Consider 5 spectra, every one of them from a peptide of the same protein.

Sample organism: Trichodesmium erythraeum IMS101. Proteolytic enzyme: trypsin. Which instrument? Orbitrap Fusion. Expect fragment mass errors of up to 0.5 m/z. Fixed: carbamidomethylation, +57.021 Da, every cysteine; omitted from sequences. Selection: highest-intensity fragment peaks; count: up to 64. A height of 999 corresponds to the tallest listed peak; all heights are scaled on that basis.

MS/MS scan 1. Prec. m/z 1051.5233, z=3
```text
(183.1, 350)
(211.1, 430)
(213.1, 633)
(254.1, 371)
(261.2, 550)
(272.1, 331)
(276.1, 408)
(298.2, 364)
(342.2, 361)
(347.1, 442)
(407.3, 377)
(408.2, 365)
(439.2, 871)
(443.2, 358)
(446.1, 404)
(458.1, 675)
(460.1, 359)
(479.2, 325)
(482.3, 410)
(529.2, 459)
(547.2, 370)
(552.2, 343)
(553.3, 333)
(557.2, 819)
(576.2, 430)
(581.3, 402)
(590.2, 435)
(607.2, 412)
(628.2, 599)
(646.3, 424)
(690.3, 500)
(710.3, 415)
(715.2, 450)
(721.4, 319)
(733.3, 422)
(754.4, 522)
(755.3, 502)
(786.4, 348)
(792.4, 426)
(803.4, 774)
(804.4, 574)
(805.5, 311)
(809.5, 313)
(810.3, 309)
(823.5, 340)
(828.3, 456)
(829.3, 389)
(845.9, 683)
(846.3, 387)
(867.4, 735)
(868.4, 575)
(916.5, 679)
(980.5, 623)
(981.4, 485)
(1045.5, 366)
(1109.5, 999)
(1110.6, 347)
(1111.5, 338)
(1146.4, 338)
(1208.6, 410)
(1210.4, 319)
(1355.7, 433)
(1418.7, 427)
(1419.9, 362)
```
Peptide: EGMTGVASLYEPDIPSSPLVEIIM(ox)QAFNK, 0.99
Identified fragments:
```text
(183.1, 350) ?
(211.1, 430) ?
(213.1, 633) ?
(254.1, 371) ?
(261.2, 550) y2
(272.1, 331) ?
(276.1, 408) ?
(298.2, 364) ?
(342.2, 361) ?
(347.1, 442) ?
(407.3, 377) ?
(408.2, 365) y3
(439.2, 871) ?
(443.2, 358) ?
(446.1, 404) ?
(458.1, 675) b5-H2O
(460.1, 359) ?
(479.2, 325) y4
(482.3, 410) ?
(529.2, 459) ?
(547.2, 370) ?
(552.2, 343) ?
(553.3, 333) ?
(557.2, 819) b6-H2O
(576.2, 430) ?
(581.3, 402) ?
(590.2, 435) ?
(607.2, 412) y5
(628.2, 599) b7-H2O
(646.3, 424) b7
(690.3, 500) ?
(710.3, 415) ?
(715.2, 450) ?
(721.4, 319) ?
(733.3, 422) b8
(754.4, 522) y6
(755.3, 502) ?
(786.4, 348) ?
(792.4, 426) ?
(803.4, 774) ?
(804.4, 574) ?
(805.5, 311) ?
(809.5, 313) ?
(810.3, 309) ?
(823.5, 340) ?
(828.3, 456) b9-H2O
(829.3, 389) ?
(845.9, 683) y15(2+)
(846.3, 387) b9
(867.4, 735) y7
(868.4, 575) ?
(916.5, 679) b18(2+)
(980.5, 623) y8
(981.4, 485) y8 iso1
(1045.5, 366) precursor-H2O(3+)
(1109.5, 999) y9
(1110.6, 347) y9 iso1
(1111.5, 338) ?
(1146.4, 338) ?
(1208.6, 410) y10
(1210.4, 319) ?
(1355.7, 433) ?
(1418.7, 427) y12
(1419.9, 362) y12 iso1
```

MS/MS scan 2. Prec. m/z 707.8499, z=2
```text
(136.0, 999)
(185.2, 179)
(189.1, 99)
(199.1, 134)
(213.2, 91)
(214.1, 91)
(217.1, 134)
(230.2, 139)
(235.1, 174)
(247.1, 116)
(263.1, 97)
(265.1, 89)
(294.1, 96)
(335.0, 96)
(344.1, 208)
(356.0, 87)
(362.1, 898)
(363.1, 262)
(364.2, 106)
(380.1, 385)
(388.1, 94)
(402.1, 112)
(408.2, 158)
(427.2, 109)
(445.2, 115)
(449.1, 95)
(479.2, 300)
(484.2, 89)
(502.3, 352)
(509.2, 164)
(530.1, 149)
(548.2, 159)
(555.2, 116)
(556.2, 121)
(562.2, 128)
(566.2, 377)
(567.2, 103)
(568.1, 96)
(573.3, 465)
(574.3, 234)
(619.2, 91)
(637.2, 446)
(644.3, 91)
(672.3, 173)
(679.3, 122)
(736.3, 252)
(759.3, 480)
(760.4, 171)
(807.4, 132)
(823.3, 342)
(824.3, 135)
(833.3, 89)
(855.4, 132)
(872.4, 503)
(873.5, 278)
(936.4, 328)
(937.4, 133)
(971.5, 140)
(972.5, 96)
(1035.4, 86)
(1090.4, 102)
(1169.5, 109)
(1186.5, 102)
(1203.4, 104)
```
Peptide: DTYVLSVAGTNM(ox)K, 0.99
Identified fragments:
```text
(136.0, 999) imm(Y)
(185.2, 179) ?
(189.1, 99) a2
(199.1, 134) ?
(213.2, 91) ?
(214.1, 91) ?
(217.1, 134) b2
(230.2, 139) ?
(235.1, 174) ?
(247.1, 116) ?
(263.1, 97) ?
(265.1, 89) ?
(294.1, 96) y2
(335.0, 96) ?
(344.1, 208) ?
(356.0, 87) ?
(362.1, 898) b3-H2O
(363.1, 262) b3-H2O iso1
(364.2, 106) ?
(380.1, 385) b3
(388.1, 94) ?
(402.1, 112) ?
(408.2, 158) y3
(427.2, 109) ?
(445.2, 115) ?
(449.1, 95) ?
(479.2, 300) b4
(484.2, 89) ?
(502.3, 352) ?
(509.2, 164) y4
(530.1, 149) ?
(548.2, 159) y5-H2O
(555.2, 116) ?
(556.2, 121) ?
(562.2, 128) ?
(566.2, 377) y5
(567.2, 103) y5 iso1
(568.1, 96) ?
(573.3, 465) ?
(574.3, 234) ?
(619.2, 91) y6-H2O
(637.2, 446) y6
(644.3, 91) ?
(672.3, 173) ?
(679.3, 122) b6
(736.3, 252) y7
(759.3, 480) ?
(760.4, 171) ?
(807.4, 132) ?
(823.3, 342) y8
(824.3, 135) y8 iso1
(833.3, 89) ?
(855.4, 132) ?
(872.4, 503) ?
(873.5, 278) ?
(936.4, 328) y9
(937.4, 133) y9 iso1
(971.5, 140) ?
(972.5, 96) ?
(1035.4, 86) y10
(1090.4, 102) ?
(1169.5, 109) ?
(1186.5, 102) ?
(1203.4, 104) ?
```

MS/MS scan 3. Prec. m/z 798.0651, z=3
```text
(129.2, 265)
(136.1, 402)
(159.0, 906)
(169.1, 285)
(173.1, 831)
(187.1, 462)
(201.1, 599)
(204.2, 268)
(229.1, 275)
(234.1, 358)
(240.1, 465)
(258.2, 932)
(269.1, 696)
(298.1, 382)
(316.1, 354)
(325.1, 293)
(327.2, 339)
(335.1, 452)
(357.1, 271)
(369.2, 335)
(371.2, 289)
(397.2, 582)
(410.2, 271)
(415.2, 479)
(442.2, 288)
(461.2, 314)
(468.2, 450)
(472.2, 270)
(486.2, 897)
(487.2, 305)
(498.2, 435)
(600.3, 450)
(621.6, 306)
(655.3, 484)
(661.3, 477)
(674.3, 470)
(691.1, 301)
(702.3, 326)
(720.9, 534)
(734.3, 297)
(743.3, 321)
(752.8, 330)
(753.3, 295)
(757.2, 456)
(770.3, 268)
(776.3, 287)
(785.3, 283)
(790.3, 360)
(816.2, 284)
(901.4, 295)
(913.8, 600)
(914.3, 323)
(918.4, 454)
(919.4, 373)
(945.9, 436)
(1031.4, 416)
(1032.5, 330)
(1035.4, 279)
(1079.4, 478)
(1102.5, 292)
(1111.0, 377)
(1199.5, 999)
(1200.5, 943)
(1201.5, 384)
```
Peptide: EVWAIAGPTPGNPALQEYYTSK, 0.99
Identified fragments:
```text
(129.2, 265) ?
(136.1, 402) imm(Y)
(159.0, 906) imm(W)
(169.1, 285) ?
(173.1, 831) ?
(187.1, 462) ?
(201.1, 599) a2
(204.2, 268) ?
(229.1, 275) b2
(234.1, 358) y2
(240.1, 465) ?
(258.2, 932) ?
(269.1, 696) ?
(298.1, 382) ?
(316.1, 354) ?
(325.1, 293) ?
(327.2, 339) ?
(335.1, 452) y3
(357.1, 271) ?
(369.2, 335) ?
(371.2, 289) ?
(397.2, 582) b3-H2O
(410.2, 271) ?
(415.2, 479) b3
(442.2, 288) ?
(461.2, 314) ?
(468.2, 450) b4-H2O
(472.2, 270) ?
(486.2, 897) b4
(487.2, 305) b4 iso1
(498.2, 435) y4
(600.3, 450) ?
(621.6, 306) ?
(655.3, 484) ?
(661.3, 477) y5
(674.3, 470) ?
(691.1, 301) ?
(702.3, 326) ?
(720.9, 534) ?
(734.3, 297) y13(2+)
(743.3, 321) ?
(752.8, 330) ?
(753.3, 295) ?
(757.2, 456) ?
(770.3, 268) ?
(776.3, 287) ?
(785.3, 283) y14(2+)
(790.3, 360) y6
(816.2, 284) ?
(901.4, 295) y7-NH3
(913.8, 600) ?
(914.3, 323) ?
(918.4, 454) y7
(919.4, 373) ?
(945.9, 436) ?
(1031.4, 416) y8
(1032.5, 330) y8 iso1
(1035.4, 279) ?
(1079.4, 478) ?
(1102.5, 292) y9
(1111.0, 377) ?
(1199.5, 999) y10
(1200.5, 943) y10 iso1
(1201.5, 384) ?
```

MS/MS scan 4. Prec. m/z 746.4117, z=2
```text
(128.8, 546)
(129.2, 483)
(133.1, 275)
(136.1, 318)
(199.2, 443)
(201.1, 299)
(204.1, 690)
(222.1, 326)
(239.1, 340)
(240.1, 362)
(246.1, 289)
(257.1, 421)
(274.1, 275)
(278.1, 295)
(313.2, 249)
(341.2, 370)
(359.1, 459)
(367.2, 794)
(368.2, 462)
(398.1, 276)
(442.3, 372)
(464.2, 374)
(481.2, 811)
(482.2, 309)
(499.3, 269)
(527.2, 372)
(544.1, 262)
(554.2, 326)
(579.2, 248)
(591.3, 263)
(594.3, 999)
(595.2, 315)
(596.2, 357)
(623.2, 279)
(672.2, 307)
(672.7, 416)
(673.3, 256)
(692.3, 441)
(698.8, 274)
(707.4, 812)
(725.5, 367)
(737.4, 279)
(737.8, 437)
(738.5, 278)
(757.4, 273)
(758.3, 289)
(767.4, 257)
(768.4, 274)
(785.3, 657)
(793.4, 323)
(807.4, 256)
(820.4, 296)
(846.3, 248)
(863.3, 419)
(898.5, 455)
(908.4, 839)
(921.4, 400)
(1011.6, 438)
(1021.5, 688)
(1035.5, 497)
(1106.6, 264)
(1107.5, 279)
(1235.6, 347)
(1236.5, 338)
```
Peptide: KQEANTILLNYGK, 0.99
Identified fragments:
```text
(128.8, 546) ?
(129.2, 483) ?
(133.1, 275) ?
(136.1, 318) imm(Y)
(199.2, 443) ?
(201.1, 299) ?
(204.1, 690) y2
(222.1, 326) ?
(239.1, 340) b2-H2O
(240.1, 362) b2-NH3
(246.1, 289) ?
(257.1, 421) b2
(274.1, 275) ?
(278.1, 295) ?
(313.2, 249) ?
(341.2, 370) ?
(359.1, 459) ?
(367.2, 794) y3
(368.2, 462) ?
(398.1, 276) ?
(442.3, 372) ?
(464.2, 374) ?
(481.2, 811) y4
(482.2, 309) y4 iso1
(499.3, 269) ?
(527.2, 372) ?
(544.1, 262) ?
(554.2, 326) b5-NH3 or y10(2+)
(579.2, 248) ?
(591.3, 263) ?
(594.3, 999) y5
(595.2, 315) y5 iso1
(596.2, 357) ?
(623.2, 279) ?
(672.2, 307) b6
(672.7, 416) ?
(673.3, 256) ?
(692.3, 441) ?
(698.8, 274) ?
(707.4, 812) y6
(725.5, 367) ?
(737.4, 279) precursor-H2O(2+)
(737.8, 437) ?
(738.5, 278) ?
(757.4, 273) a7
(758.3, 289) ?
(767.4, 257) b7-H2O
(768.4, 274) b7-NH3
(785.3, 657) b7
(793.4, 323) ?
(807.4, 256) ?
(820.4, 296) y7
(846.3, 248) ?
(863.3, 419) ?
(898.5, 455) b8
(908.4, 839) ?
(921.4, 400) y8
(1011.6, 438) b9
(1021.5, 688) ?
(1035.5, 497) y9
(1106.6, 264) y10
(1107.5, 279) b10-H2O
(1235.6, 347) y11
(1236.5, 338) y11 iso1
```

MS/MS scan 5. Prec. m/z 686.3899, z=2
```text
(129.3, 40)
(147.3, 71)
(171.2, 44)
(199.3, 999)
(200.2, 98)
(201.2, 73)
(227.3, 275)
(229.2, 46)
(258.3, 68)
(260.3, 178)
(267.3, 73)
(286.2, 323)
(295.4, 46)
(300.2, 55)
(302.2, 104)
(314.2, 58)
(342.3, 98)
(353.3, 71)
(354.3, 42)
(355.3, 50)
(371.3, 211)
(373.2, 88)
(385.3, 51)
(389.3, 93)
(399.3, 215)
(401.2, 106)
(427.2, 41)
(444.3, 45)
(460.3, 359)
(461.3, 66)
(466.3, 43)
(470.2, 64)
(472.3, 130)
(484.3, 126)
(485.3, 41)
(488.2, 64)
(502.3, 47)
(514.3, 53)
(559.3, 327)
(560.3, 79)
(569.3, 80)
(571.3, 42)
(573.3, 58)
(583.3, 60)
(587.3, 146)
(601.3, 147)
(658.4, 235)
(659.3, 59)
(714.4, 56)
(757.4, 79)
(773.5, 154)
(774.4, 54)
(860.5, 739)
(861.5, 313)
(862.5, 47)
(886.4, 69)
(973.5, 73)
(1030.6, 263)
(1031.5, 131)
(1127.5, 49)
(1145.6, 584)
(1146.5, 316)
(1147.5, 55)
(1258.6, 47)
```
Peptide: LLDGISDVVAELK, 0.99
Identified fragments:
```text
(129.3, 40) ?
(147.3, 71) y1
(171.2, 44) ?
(199.3, 999) a2
(200.2, 98) ?
(201.2, 73) ?
(227.3, 275) b2
(229.2, 46) ?
(258.3, 68) ?
(260.3, 178) y2
(267.3, 73) ?
(286.2, 323) ?
(295.4, 46) ?
(300.2, 55) ?
(302.2, 104) ?
(314.2, 58) a3
(342.3, 98) b3
(353.3, 71) ?
(354.3, 42) ?
(355.3, 50) ?
(371.3, 211) a4 or y3-H2O
(373.2, 88) ?
(385.3, 51) ?
(389.3, 93) y3
(399.3, 215) b4
(401.2, 106) ?
(427.2, 41) ?
(444.3, 45) ?
(460.3, 359) y4
(461.3, 66) y4 iso1
(466.3, 43) ?
(470.2, 64) ?
(472.3, 130) ?
(484.3, 126) a5
(485.3, 41) ?
(488.2, 64) ?
(502.3, 47) ?
(514.3, 53) ?
(559.3, 327) y5
(560.3, 79) y5 iso1
(569.3, 80) ?
(571.3, 42) ?
(573.3, 58) y11(2+)
(583.3, 60) ?
(587.3, 146) ?
(601.3, 147) ?
(658.4, 235) y6
(659.3, 59) y6 iso1
(714.4, 56) b7
(757.4, 79) ?
(773.5, 154) y7
(774.4, 54) y7 iso1
(860.5, 739) y8
(861.5, 313) y8 iso1
(862.5, 47) ?
(886.4, 69) ?
(973.5, 73) y9
(1030.6, 263) y10
(1031.5, 131) y10 iso1
(1127.5, 49) ?
(1145.6, 584) y11
(1146.5, 316) y11 iso1
(1147.5, 55) ?
(1258.6, 47) y12
```

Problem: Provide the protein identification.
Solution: Fungal lipase-type domain-containing protein (Tery_3825, Q10Y05).

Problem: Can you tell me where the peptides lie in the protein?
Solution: DTYVLSVAGTNMK (109-121), EVWAIAGPTPGNPALQEYYTSK (235-256), EGMTGVASLYEPDIPSSPLVEIIMQAFNK (278-306), KQEANTILLNYGK (500-512), LLDGISDVVAELK (528-540).

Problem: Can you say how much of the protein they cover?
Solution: covered=90; length=561 residues; coverage=16%